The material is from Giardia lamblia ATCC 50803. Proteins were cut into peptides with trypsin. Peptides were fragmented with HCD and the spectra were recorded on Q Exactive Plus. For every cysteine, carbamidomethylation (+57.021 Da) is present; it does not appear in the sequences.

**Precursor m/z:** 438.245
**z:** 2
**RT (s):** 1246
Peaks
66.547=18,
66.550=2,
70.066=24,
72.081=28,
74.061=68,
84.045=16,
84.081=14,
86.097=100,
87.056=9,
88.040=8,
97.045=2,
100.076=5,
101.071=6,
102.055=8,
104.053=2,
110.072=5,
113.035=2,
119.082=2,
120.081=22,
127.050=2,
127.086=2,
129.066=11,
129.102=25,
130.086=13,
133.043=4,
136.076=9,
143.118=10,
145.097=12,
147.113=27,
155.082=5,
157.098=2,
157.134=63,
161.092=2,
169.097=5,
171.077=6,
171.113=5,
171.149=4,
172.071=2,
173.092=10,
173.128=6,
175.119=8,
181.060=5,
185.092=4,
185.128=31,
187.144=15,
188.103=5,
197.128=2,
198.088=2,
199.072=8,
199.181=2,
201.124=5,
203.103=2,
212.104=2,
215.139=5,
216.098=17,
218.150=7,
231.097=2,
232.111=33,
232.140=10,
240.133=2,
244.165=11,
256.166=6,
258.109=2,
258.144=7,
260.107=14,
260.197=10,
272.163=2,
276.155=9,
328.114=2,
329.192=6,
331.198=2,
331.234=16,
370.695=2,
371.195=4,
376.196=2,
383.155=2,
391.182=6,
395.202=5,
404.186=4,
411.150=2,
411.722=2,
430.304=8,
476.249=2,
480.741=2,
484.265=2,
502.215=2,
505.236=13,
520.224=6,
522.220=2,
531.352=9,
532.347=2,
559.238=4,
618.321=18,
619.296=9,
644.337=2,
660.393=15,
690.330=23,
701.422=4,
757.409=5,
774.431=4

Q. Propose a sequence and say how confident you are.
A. TNETVALK
Match probability: 0.90
Not ruled out: TNETVAIK - 0.10
These differ only by I and L, which have the same mass.

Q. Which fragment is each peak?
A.
- 72.08: imm(V)
- 74.06: a1
- 84.05: imm(E-18)
- 84.08: imm(K-17)
- 86.10: imm(L/I)
- 87.06: imm(N)
- 102.06: imm(E)
- 129.10: y1-18
- 130.09: y1-17
- 147.11: y1
- 188.10: a2
- 198.09: b2-18
- 199.07: b2-17
- 216.10: b2
- 260.20: y2
- 272.16: TVA internal
- 328.11: b3-17
- 331.23: y3
- 430.30: y4
- 531.35: y5
- 660.39: y6
- 757.41: y7-17
- 774.43: y7
Likely interfering peptide: ALAVEDEK [z=2] - b2 185.13, b3 256.17, y2 276.16, y3 391.18, y4 520.22, y5 619.30, y6 690.33